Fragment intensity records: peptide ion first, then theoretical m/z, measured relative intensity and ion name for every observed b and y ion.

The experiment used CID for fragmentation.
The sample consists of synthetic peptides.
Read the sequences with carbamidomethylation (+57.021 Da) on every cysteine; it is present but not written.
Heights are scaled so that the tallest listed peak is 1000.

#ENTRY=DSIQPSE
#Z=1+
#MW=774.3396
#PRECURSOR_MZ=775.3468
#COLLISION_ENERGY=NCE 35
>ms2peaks
mz 235.092 ab 60 ion y2+
mz 316.150 ab 110 ion b3+
mz 332.145 ab 1000 ion y3+
mz 444.209 ab 390 ion b4+
mz 460.204 ab 180 ion y4+
mz 541.262 ab 40 ion b5+
mz 573.288 ab 80 ion y5+
mz 628.294 ab 130 ion b6+
END

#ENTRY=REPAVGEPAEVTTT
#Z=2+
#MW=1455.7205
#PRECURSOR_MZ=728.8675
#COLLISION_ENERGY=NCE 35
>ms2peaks
mz 221.113 ab 21 ion y2+
mz 286.151 ab 146 ion b2+
mz 322.161 ab 83 ion y3+
mz 421.229 ab 42 ion y4+
mz 454.241 ab 125 ion b4+
mz 518.757 ab 125 ion b10++
mz 550.272 ab 42 ion y5+
mz 553.309 ab 333 ion b5+
mz 568.291 ab 312 ion b11++
mz 610.331 ab 396 ion b6+
mz 618.815 ab 750 ion b12++
mz 669.338 ab 875 ion b13++
mz 718.362 ab 479 ion y7+
mz 739.373 ab 1000 ion b7+
mz 847.404 ab 21 ion y8+
mz 904.426 ab 229 ion y9+
mz 907.463 ab 146 ion b9+
mz 1003.494 ab 83 ion y10+
mz 1036.506 ab 375 ion b10+
mz 1135.574 ab 771 ion b11+
mz 1171.584 ab 83 ion y12+
mz 1236.622 ab 292 ion b12+
END

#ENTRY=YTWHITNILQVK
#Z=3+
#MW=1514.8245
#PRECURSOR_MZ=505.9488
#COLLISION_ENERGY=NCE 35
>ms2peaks
mz 244.166 ab 20 ion y4++
mz 246.181 ab 20 ion y2+
mz 265.118 ab 110 ion b2+
mz 300.708 ab 30 ion y5++
mz 351.174 ab 20 ion b5++
mz 357.729 ab 30 ion y6++
mz 374.240 ab 60 ion y3+
mz 401.698 ab 80 ion b6++
mz 408.253 ab 30 ion y7++
mz 458.719 ab 90 ion b7++
mz 464.795 ab 20 ion y8++
mz 487.324 ab 480 ion y4+
mz 515.261 ab 20 ion b8++
mz 533.324 ab 70 ion y9++
mz 571.803 ab 20 ion b9++
mz 588.257 ab 40 ion b4+
mz 600.408 ab 110 ion y5+
mz 626.364 ab 1000 ion y10++
mz 635.833 ab 30 ion b10++
mz 676.888 ab 340 ion y11++
mz 685.367 ab 20 ion b11++
mz 701.341 ab 30 ion b5+
mz 714.451 ab 170 ion y6+
mz 802.388 ab 30 ion b6+
mz 815.499 ab 50 ion y7+
mz 916.431 ab 80 ion b7+
mz 928.583 ab 20 ion y8+
mz 1029.515 ab 20 ion b8+
END

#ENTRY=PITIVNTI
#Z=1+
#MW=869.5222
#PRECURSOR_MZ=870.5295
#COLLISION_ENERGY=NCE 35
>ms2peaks
mz 312.192 ab 87 ion b3+
mz 425.276 ab 377 ion b4+
mz 446.261 ab 43 ion y4+
mz 524.344 ab 710 ion b5+
mz 559.345 ab 58 ion y5+
mz 638.387 ab 420 ion b6+
mz 660.393 ab 159 ion y6+
mz 739.435 ab 1000 ion b7+
END

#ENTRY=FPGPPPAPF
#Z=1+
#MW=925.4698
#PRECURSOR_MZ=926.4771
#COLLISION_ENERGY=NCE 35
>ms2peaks
mz 263.139 ab 20 ion y2+
mz 334.176 ab 20 ion y3+
mz 399.203 ab 20 ion b4+
mz 431.229 ab 30 ion y4+
mz 496.255 ab 40 ion b5+
mz 528.282 ab 1000 ion y5+
mz 593.308 ab 40 ion b6+
mz 625.334 ab 660 ion y6+
mz 664.345 ab 880 ion b7+
mz 682.356 ab 720 ion y7+
mz 761.398 ab 400 ion b8+
mz 779.409 ab 270 ion y8+
END

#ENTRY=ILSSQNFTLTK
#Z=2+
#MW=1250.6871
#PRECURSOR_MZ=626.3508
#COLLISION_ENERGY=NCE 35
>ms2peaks
mz 227.175 ab 160 ion b2+
mz 248.160 ab 40 ion y2+
mz 314.207 ab 30 ion b3+
mz 361.245 ab 30 ion y3+
mz 426.235 ab 10 ion y7++
mz 462.292 ab 80 ion y4+
mz 513.267 ab 130 ion y9++
mz 529.298 ab 40 ion b5+
mz 569.809 ab 80 ion y10++
mz 609.361 ab 60 ion y5+
mz 643.341 ab 10 ion b6+
mz 723.404 ab 90 ion y6+
mz 790.409 ab 20 ion b7+
mz 851.462 ab 60 ion y7+
mz 891.457 ab 20 ion b8+
mz 938.494 ab 120 ion y8+
mz 1004.541 ab 40 ion b9+
mz 1025.526 ab 1000 ion y9+
mz 1105.589 ab 30 ion b10+
mz 1138.610 ab 20 ion y10+
END